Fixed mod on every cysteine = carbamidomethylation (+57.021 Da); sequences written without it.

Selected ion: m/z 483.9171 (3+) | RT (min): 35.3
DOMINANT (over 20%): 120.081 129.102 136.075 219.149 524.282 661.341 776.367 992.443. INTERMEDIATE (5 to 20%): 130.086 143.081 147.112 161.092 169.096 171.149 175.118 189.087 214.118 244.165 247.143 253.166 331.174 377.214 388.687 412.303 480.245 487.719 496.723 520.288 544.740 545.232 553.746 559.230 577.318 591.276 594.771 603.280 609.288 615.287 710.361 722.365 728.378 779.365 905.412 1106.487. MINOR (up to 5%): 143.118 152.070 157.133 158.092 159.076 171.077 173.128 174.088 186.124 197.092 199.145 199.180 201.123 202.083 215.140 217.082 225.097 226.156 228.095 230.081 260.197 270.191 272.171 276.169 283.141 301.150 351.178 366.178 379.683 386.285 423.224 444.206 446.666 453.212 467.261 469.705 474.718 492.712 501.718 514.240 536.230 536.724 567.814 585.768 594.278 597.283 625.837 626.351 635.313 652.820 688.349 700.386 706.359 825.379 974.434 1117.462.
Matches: unknown
Precursor neutral mass: 1448.729 Da

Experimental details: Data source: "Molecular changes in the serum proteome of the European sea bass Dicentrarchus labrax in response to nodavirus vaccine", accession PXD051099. The sample under study is from Dicentrarchus labrax. The proteins underwent trypsin digestion. Spectra were acquired on Orbitrap Exploris 480.